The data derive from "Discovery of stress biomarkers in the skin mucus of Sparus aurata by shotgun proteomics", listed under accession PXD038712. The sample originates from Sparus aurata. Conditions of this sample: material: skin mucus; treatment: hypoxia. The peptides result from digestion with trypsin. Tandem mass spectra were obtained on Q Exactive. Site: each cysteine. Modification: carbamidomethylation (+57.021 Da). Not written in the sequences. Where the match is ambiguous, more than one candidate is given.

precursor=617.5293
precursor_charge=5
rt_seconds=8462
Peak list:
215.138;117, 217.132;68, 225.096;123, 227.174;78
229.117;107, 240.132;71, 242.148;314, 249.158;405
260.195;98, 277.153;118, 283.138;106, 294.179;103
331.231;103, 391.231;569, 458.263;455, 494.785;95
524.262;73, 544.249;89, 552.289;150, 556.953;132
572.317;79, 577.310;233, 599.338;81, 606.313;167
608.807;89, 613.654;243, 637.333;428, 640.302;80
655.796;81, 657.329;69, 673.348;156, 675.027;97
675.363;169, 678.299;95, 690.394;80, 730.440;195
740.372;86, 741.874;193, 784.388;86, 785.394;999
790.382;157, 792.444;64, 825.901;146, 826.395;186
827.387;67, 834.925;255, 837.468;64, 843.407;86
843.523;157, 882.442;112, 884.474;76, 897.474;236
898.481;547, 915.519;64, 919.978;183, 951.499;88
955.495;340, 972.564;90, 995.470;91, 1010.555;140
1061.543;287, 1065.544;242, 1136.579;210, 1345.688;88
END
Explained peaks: y2 260.20 | y3 331.23 | y8 915.52 | y8^2+ 458.26 | y10^2+ 572.32 | y12 1345.69 | y12^2+ 673.35 | y13^2+ 741.87 | y15^2+ 834.93 | y15^3+ 556.95 | y17^2+ 919.98 | y17^3+ 613.65 | y18^2+ 955.50 | y18^3+ 637.33 | y19^3+ 675.03 | b7 785.39 | b8 898.48 | b9 1061.54 | internal SH 225.10 | internal LD 229.12 | internal IAG 242.15 | internal IY-CO 249.16 | internal IY 277.15 | y19^3+ isotope 675.36
Proposed sequence: VAEKLDEIYIAGLVSHSDLDDRAIEALK, probability 90%
Modified residues: none
Formula: C136H223N35O46
Calculated monoisotopic mass: 3082.6186 Da
Precursor error: -2.8 ppm
Bonds covered: 12 of 27
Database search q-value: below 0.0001
Species: Sparus aurata
Residues the ladder does not order: V1-E7, G12-L13, V14-S15, S17-D18, L19-D20, D21-E25, L27-K28